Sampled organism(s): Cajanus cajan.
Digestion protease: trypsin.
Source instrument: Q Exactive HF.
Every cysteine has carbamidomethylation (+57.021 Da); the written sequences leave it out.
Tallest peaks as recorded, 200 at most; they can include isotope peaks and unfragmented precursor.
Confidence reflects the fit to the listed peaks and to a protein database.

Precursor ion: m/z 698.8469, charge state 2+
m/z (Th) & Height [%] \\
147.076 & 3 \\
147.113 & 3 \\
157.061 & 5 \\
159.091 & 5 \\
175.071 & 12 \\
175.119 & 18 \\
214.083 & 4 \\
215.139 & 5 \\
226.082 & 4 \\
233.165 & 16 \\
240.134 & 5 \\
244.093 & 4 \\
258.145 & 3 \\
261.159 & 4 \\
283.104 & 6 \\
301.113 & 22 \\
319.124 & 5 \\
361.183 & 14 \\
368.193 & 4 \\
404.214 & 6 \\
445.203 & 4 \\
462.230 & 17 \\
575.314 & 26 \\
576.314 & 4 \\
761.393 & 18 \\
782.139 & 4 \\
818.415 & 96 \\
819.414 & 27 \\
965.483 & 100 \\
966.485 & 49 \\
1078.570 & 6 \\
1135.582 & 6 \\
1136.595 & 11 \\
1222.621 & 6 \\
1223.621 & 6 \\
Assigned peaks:
ion	m/z
a2	147.076
b2-18	157.061
immonium W	159.091
b2	175.071
y1	175.119
int LT	215.139
int LF-28	233.165
int SGL-18	240.134
b3-18	244.093
int SGL	258.145
int LF	261.159
b4-18	301.113
b4	319.124
y3	361.183
y4-17	445.203
y4	462.230
y5	575.314
y5 isotope	576.314
y6	761.393
y7	818.415
y7 isotope	819.414
y8	965.483
y8 isotope	966.485
y9	1078.570
y10	1135.582
y11	1222.621
y11 isotope	1223.621
Best match: SSSGLFGWLTGER
Estimated probability: 0.99
Not ruled out: none
Mods: none | Calculated monoisotopic mass: 1395.6783 Da | Precursor error: +0.7 ppm | Intensity explained: 92% | Cleavages seen: 10 of 12 | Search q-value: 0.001 | Species: Cajanus cajan | Stretches of unproven order: G11-E12